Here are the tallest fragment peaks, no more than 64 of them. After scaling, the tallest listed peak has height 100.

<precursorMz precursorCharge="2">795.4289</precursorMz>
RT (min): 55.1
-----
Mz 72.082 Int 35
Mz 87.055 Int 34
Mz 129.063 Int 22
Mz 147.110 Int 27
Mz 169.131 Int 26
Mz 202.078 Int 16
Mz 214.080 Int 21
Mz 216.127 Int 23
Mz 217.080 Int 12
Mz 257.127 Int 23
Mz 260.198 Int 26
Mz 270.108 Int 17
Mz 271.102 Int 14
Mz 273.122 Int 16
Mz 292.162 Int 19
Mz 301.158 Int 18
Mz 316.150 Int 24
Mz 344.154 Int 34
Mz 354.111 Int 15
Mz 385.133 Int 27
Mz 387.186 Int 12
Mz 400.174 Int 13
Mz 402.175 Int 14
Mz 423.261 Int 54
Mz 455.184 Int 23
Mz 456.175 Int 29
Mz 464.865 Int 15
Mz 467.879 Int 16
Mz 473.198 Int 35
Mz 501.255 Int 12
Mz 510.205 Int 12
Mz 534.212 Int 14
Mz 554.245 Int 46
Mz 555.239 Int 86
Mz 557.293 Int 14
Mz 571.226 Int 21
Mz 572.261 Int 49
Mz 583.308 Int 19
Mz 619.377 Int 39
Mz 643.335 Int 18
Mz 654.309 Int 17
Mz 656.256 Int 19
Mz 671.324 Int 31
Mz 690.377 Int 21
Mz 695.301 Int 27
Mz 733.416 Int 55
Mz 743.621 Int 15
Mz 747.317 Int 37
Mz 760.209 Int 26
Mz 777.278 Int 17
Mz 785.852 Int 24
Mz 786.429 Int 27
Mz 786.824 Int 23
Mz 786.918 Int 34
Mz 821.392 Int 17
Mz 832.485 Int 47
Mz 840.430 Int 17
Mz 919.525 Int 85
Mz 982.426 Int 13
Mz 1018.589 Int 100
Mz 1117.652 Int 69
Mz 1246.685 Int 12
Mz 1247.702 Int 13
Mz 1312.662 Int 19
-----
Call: AANSEVVSVNPVYLK (confident, 99%)
Mods: none
Calculated monoisotopic mass: 1588.8461 Da
Precursor error: -1.8 ppm
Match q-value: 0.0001
Protein match: Peptidase M20 dimerisation domain-containing protein (L484_020178, W9QVS6)
Protein positions: 277-291
Stretches of unproven order: A1-N3, P11-V12
Peak annotations: [(147.110, "y1 +K"), (260.198, "y2 +L"), (423.261, "y3 +Y"), (619.377, "y5 +PV"), (733.416, "y6 +N"), (832.485, "y7 +V"), (919.525, "y8 +S"), (1018.589, "y9 +V"), (1117.652, "y10 +V"), (1246.685, "y11 +E"), (257.127, "b3 +AAN"), (344.154, "b4 +S"), (473.198, "b5 +E"), (572.261, "b6 +V"), (671.324, "b7 +V"), (455.184, "b5-18"), (456.175, "b5-17"), (554.245, "b6-18"), (555.239, "b6-17"), (654.309, "b7-17"), (1312.662, "b13-18"), (643.335, "a7"), (786.429, "precursor-18^2"), (786.918, "precursor-17^2"), (217.080, "internal SE"), (316.150, "internal SEV"), (72.082, "V immonium"), (87.055, "N immonium")]

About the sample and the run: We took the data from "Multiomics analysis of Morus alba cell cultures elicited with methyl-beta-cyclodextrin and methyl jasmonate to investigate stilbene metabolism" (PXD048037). The origin of the sample is Morus alba. Conditions of this sample: material: suspension culture cells; extract: total protein, phenol extraction, tryptic digest. Proteins were digested with trypsin. Instrument used: 6550 iFunnel Q-TOF LC/MS. Fragmentation used: CID.